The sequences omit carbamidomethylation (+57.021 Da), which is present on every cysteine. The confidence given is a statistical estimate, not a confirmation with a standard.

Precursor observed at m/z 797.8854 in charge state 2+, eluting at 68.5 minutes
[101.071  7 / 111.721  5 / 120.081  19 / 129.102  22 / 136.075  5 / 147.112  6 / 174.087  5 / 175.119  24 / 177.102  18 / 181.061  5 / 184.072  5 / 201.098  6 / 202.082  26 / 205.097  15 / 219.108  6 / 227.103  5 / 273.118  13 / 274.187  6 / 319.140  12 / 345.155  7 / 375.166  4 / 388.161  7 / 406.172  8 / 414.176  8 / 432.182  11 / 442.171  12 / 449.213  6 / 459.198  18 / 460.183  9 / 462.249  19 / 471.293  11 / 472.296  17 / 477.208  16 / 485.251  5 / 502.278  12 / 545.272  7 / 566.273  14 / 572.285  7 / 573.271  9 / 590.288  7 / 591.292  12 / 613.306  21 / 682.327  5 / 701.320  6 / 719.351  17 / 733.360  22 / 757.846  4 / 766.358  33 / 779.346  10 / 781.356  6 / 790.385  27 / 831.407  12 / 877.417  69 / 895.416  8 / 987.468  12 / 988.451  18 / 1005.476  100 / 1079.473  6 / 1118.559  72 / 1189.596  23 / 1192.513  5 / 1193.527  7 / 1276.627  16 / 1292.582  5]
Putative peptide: GFNSAIQSAQEGMVR
Certainty: confident, 99%
Intensity explained: 66%
Taxon: Marchantia polymorpha
Neutral mass: 1593.756 Da
Residues the ladder does not order: G1-F2, G12-M13
Peaks accounted for: [(1005.476, "y9"), (1118.559, "y10"), (877.417, "y8"), (790.385, "y7"), (202.082, "internal NS"), (175.119, "y1"), (1189.596, "y11"), (462.249, "y4"), (120.081, "imm F"), (177.102, "a2"), (459.198, "b5-H2O"), (988.451, "y9-NH3"), (719.351, "y6"), (477.208, "b5"), (1276.627, "y12"), (205.097, "b2"), (273.118, "internal NSA"), (591.292, "y5"), (319.140, "b3"), (460.183, "b5-NH3"), (573.271, "b6-NH3"), (406.172, "b4"), (101.071, "imm Q"), (572.285, "b6-H2O"), (388.161, "b4-H2O"), (590.288, "b6"), (449.213, "a5"), (274.187, "y2"), (701.320, "b7-NH3"), (174.087, "internal NS-CO"), (184.072, "internal NS-H2O")]

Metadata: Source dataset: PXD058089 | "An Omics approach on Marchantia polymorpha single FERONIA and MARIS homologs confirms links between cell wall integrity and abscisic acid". Derived from Marchantia polymorpha. Experimental condition: run type: fraction series; material: thallus with rhizoids; pooled conditions: Tak-1, Tak-2, Mpfer-1, Mpmri-1; extract: strong cation exchange fractionation; fraction: SCX fraction 7. Digestion was done with trypsin. Recorded with HCD fragmentation (instrument: Q Exactive Plus).